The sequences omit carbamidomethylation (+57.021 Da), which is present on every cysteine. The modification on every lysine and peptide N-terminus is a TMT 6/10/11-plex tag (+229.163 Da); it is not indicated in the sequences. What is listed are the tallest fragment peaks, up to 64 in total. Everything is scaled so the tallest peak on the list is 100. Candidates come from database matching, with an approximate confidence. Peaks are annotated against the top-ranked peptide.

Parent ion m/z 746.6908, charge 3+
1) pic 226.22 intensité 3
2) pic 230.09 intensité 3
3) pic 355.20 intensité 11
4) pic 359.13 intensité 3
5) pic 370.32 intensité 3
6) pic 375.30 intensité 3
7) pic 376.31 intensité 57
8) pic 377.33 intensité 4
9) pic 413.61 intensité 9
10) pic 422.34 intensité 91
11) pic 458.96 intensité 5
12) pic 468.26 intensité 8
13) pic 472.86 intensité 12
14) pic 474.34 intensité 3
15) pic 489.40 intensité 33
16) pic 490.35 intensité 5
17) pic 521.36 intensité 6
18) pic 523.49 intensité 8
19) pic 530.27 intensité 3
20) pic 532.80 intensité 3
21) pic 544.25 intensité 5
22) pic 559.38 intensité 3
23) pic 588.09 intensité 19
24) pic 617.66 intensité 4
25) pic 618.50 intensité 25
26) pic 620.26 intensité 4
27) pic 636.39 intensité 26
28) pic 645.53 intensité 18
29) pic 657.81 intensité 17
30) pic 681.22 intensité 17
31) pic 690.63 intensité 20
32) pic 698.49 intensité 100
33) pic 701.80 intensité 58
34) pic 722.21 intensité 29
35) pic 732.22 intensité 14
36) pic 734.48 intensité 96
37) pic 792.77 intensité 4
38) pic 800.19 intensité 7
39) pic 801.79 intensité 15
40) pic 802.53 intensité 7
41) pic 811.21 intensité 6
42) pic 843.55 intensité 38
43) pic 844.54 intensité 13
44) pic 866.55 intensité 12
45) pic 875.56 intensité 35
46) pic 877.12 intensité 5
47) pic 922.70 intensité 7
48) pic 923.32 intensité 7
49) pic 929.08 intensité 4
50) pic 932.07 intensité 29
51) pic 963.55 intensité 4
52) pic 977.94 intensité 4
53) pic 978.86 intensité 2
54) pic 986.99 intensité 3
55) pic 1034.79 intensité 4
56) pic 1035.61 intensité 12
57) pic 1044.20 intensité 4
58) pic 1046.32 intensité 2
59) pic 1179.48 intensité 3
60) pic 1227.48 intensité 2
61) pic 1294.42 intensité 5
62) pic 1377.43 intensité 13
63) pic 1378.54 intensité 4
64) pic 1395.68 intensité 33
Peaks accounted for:
698.49	b11++
422.34	y5++
376.31	y1
843.55	y5
875.56	b14++
489.40	y2
1395.68	b11
932.07	b15++
636.39	b4
618.50	y3
588.09	y8++
801.79	y12++ or b13-H2O++
844.54	y5 isotope
866.55	b14-H2O++
472.86	y6++
468.26	b2
490.35	y2 isotope
1294.42	b10
877.12	y14-H2O++
963.55	b7
377.33	y1 isotope
1179.48	b9
370.32	b2-H3PO4
532.80	b8++
Peptide matches:
1. AS(+79.97)PAPDDTDDTPQELK - 99%
Modifications: phosphorylation on S2
Chemical formula: C86[13C]8H151N20[15N]2O38P
Monoisotopic mass: 2237.0506 Da
Precursor mass error: -0.0 ppm
Intensity explained: 57%
Cleavages seen: 10 of 15
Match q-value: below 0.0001
Precursor neutral mass: 2237.051 Da

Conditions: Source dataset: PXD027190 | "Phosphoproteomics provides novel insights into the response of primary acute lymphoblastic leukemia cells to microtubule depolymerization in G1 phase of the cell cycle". Sample from Homo sapiens. The study asks which protein expression and phosphorylation changes follow microtubule depolymerization by vincristine in G1-phase primary acute lymphoblastic leukemia cells. Elutriated G1 cells were treated with vehicle or vincristine for 12 h, with or without palbociclib pretreatment to block death induction, in biological triplicate and measured by TMT-multiplexed phosphoproteomics and total proteomics. Sample conditions: strain: ALL-5 primary acute lymphoblastic leukemia cells; material: cells (G1 phase, elutriated); health: acute lymphoblastic leukemia; medium: Iscove's Modified Dulbecco's Medium with supplements; extract: phosphopeptide enriched (TiO2 and Fe-NTA). Digestion was done with trypsin. The instrument in this experiment was Orbitrap Fusion Lumos. Low-resolution MS/MS; allow 0.5 m/z on fragment masses.